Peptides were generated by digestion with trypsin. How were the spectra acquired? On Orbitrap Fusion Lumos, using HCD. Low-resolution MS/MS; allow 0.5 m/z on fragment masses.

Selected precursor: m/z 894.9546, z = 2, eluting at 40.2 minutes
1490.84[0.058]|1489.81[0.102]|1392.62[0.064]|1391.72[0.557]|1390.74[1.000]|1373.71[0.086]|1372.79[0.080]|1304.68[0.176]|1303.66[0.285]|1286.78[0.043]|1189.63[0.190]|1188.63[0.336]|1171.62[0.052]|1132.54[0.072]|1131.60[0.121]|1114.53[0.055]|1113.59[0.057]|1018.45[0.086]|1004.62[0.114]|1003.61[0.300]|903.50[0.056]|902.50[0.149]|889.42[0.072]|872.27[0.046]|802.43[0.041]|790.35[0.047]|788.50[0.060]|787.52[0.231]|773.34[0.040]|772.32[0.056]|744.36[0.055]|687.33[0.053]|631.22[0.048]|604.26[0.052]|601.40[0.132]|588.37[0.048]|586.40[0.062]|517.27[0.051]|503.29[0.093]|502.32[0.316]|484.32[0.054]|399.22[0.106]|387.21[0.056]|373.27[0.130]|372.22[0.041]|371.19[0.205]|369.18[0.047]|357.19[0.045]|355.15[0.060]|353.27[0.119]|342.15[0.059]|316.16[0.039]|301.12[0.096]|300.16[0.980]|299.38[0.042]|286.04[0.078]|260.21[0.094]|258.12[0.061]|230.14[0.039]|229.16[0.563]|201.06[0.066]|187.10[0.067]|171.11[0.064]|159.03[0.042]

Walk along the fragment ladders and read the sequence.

Given a precursor m/z of 894.9546 and a charge of 2+, the neutral mass equals 1787.895 Da.

The y-ion series, read from the C-terminus, with a start of 19.018 (water plus a proton):
y2 260.21: +241.19 = possibly K/Q + L/I (order not shown)
y3 373.27: +113.06 = L/I
y4 502.32: +129.05 = E
y5 601.40: +99.08 = V
y6 787.52: +186.12 = W
y7 902.50: +114.98 = D
y8 1003.61: +101.11 = T
y9 1131.60: +127.99 = K/Q
y10 1188.63: +57.03 = G
y11 1303.66: +115.03 = D
y12 1390.74: +87.08 = S
y13 1489.81: +99.07 = V
From: last y ion; to: whole peptide (MH+); difference: 299.09 = possibly L/I + W (order not shown)

b ions read from the N-terminal end; the starting point is a proton (1.007):
b2 229.16: +228.15 = possibly D + L/I, or E + V, or M + P, or N + N (order not shown)
b3 300.16: +71.00 = A
b4 399.22: +99.06 = V

So far the sequence reads <gap 228.15>AVSDG(K/Q)TDWVEL<gap 241.19>, with masses in place of the unread parts. L is written for L/I.

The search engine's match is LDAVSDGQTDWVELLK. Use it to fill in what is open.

228.15 = LD (calculated 228.111)
241.19 = LK (calculated 241.179)
Calculated mass 1787.894 Da; observed 1787.895 Da.

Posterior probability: 99%
Interpreted peaks: Imm-W = 159.03, a2 = 201.06, b2 = 229.16, y2 = 260.21, b3 = 300.16, a4 = 371.19, y3 = 373.27, b4 = 399.22, y4-H2O = 484.32, y4 = 502.32, y4 13C = 503.29, y5 = 601.40, y6 = 787.52, y6 13C = 788.50, y7 = 902.50, y7 13C = 903.50, y8 = 1003.61, y8 13C = 1004.62, y9-H2O = 1113.59, y9 = 1131.60, y9 13C = 1132.54, y10 = 1188.63, y10 13C = 1189.63, y11 = 1303.66, y11 13C = 1304.68, y12-H2O = 1372.79, y12-NH3 = 1373.71, y12 = 1390.74, y12 13C = 1391.72, y13 = 1489.81, y13 13C = 1490.84